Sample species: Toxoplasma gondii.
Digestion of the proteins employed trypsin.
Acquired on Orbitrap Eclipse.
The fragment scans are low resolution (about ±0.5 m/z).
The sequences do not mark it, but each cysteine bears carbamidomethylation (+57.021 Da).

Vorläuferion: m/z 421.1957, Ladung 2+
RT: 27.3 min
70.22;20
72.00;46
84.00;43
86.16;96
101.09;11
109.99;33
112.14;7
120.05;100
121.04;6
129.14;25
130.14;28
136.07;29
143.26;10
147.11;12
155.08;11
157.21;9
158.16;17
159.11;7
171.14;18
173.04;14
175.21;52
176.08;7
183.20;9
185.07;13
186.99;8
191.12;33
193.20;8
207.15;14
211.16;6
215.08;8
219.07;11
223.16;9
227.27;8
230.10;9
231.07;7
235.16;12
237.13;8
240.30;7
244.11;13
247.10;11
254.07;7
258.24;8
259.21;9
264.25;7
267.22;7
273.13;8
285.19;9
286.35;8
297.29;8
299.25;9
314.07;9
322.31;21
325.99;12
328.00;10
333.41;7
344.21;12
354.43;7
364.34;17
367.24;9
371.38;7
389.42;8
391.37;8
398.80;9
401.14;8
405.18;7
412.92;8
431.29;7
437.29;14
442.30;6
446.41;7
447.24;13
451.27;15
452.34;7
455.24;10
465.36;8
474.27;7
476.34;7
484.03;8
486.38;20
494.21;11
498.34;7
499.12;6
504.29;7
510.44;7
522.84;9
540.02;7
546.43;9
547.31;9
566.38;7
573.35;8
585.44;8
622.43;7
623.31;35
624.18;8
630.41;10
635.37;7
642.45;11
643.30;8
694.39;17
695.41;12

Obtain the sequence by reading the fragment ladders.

The precursor at m/z 421.1957 with charge 2+ has a neutral mass of 840.377 Da.

The y series goes from the C-terminus, and its starting value is water plus a proton (19.018):
y1 175.21: +156.19 = R
y2 322.31: +147.10 = F
y3 451.27: +128.96 = E
y4 566.38: +115.11 = D
y5 623.31: +56.93 = G
y6 694.39: +71.08 = A
Spacing between the final y ion and MH+: 146.99 = F

Peptide: FAGDEFR | calculated mass: 840.377 Da.

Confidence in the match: very strong
Assignments:
157.21	y(1)-H2O
158.16	y(1)-NH3
175.21	y(1)
191.12	a(2)
219.07	b(2)
258.24	b(3)-H2O
322.31	y(2)
451.27	y(3)
566.38	y(4)
623.31	y(5)
624.18	y(5) isotope
694.39	y(6)